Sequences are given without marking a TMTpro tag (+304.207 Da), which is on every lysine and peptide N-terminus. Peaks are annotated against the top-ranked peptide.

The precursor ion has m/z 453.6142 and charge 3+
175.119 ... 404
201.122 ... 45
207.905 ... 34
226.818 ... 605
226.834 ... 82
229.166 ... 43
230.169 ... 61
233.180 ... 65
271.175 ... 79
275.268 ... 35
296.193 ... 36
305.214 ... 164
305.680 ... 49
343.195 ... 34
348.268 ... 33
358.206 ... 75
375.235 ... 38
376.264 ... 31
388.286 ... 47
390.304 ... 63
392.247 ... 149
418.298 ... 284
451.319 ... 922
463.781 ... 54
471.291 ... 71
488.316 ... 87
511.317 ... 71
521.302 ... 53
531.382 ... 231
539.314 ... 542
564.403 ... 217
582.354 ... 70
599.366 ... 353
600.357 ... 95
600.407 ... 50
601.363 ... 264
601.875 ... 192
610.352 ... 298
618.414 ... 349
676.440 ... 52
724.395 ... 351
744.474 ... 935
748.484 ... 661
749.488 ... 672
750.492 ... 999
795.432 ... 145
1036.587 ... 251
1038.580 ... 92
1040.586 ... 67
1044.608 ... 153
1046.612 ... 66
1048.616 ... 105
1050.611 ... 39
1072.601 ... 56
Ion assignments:
ion	m/z
y1	451.319
y2	564.403
y4	749.488
b1	392.247
b2	539.314
b3	610.352
b4	724.395
b5	795.432
y3-17	618.414
b2-18	521.302
a2	511.317
a3	582.354
intact tag	305.214
Proposed peptide: SFANALK
Posterior probability: 98%
Chemical formula: C50[13C]14H105N11[15N]4O16; Calculated mass: 1357.8215 Da; Mass error: -0.5 ppm; Protein match: Twitching motility protein (pilT, Q6MGS0); Location: 185-191; Protein's organism: Bdellovibrio bacteriovorus; Measured neutral mass: 1357.821 Da

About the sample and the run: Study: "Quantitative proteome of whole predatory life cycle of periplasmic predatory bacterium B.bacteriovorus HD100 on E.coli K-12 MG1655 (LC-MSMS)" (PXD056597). Taxonomy: Bdellovibrio bacteriovorus HD100. Sample details: strain: HD100 and K-12 MG1655; material: cell pellet; genotype: wild type; medium: Ca/HEPES buffer. Protease for the digest: trypsin. Recorded on Orbitrap Fusion Lumos.